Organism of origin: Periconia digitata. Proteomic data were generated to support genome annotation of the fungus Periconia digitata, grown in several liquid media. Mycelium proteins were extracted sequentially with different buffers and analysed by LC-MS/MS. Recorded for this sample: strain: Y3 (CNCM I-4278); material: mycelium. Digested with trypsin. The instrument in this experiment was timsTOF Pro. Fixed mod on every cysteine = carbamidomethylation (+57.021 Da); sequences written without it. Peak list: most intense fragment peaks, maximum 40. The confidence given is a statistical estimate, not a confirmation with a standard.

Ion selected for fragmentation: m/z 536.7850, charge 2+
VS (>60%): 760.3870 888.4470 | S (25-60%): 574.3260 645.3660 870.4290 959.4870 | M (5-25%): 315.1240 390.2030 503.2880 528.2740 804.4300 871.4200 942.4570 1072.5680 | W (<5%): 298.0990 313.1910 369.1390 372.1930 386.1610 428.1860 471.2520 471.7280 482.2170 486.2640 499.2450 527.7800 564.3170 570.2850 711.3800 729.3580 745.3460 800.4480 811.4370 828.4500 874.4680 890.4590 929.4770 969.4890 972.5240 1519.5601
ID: LAQDAAIQSR (firm, 99%)
Mods: none | Molecular formula: C44H77N15O16 | Matched intensity: 89% | Measured neutral mass: 1071.555 Da | Stretches of unproven order: S9-R10
Peak annotations: b3 at 313.1910, y3-H2O at 372.1930, int. AQDA at 386.1610, y3 at 390.2030, y9-H2O²⁺ at 471.2520, y9-NH3²⁺ at 471.7280, b5-NH3 at 482.2170, y4-NH3 at 486.2640, b5 at 499.2450, y4 at 503.2880, prec-H2O²⁺ at 527.7800, prec-NH3²⁺ at 528.2740, b6 at 570.2850, y5 at 574.3260, y6 at 645.3660, y7 at 760.3870, b8 at 811.4370, y8-H2O at 870.4290, y8-NH3 at 871.4200, y8 at 888.4470, y9-NH3 at 942.4570, y9 at 959.4870, prec at 1072.5680